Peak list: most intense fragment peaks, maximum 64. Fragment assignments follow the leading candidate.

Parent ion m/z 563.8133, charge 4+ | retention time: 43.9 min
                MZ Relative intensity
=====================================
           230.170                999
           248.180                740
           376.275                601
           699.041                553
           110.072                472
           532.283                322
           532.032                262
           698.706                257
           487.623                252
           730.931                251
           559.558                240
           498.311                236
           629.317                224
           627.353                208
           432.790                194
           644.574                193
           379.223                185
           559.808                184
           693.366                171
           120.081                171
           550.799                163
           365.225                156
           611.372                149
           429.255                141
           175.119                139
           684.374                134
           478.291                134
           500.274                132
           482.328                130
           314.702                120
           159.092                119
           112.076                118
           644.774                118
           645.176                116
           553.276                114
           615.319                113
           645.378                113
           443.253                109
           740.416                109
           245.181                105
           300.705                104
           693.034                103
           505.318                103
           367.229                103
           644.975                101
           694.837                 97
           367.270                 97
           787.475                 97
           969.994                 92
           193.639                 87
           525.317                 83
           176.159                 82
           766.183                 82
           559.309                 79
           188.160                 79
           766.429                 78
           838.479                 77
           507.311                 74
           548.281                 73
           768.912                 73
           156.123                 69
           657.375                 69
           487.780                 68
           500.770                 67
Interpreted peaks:
mz,ion
376.275,y1 +K(tmt)
367.270,y2^2 +K(tmt)
245.181,y2^3
432.790,y3^2 +M
498.311,y4^2 +M
627.353,y6^2 +EE
684.374,y7^2 +N
193.639,b1^2 +(tmt)-R
314.702,b3^2 +LE
379.223,b4^2 +E
443.253,b5^2 +Q
500.274,b6^2 +N
629.317,b8^2 +EE
694.837,b9^2 +M
482.328,b2-NH3
611.372,b3-NH3
740.416,b4-NH3
559.309,precursor-H2O^4
559.558,precursor-NH3^4
230.170,intact tag
559.808,precursor-NH3^4+i
Suggested sequence: (tmt)-RLEEQNEEMMK(tmt)K(tmt), almost certain, 99%
Modifications: a TMT 6/10/11-plex tag on the N-terminus, a TMT 6/10/11-plex tag on K11 and a TMT 6/10/11-plex tag on K12 | Formula: C87[13C]12H169N22[15N]3O29S2 | Calculated monoisotopic mass: 2251.2273 Da | Explained intensity: 39% | Bonds covered: 9 of 11 | Precursor neutral mass: 2251.224 Da | Order not fixed by the main ion series: L2-E3

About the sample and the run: The origin of the sample is Equus caballus. The study asks which molecular changes drive myofibrillar myopathy (MFM) in Warmblood horses. Gluteus medius biopsies from 5 MFM and 4 control Warmblood horses were profiled by TMT10 quantitative proteomics alongside a separate mRNA-seq dataset. Sample conditions: strain: Warmblood; material: gluteus medius muscle; mixed groups: myofibrillar myopathy and control horses in one TMT10 set; extract: RIPA buffer protein extract, tryptic peptides. Peptides were generated by digestion with trypsin. The instrument used was Q Exactive HF.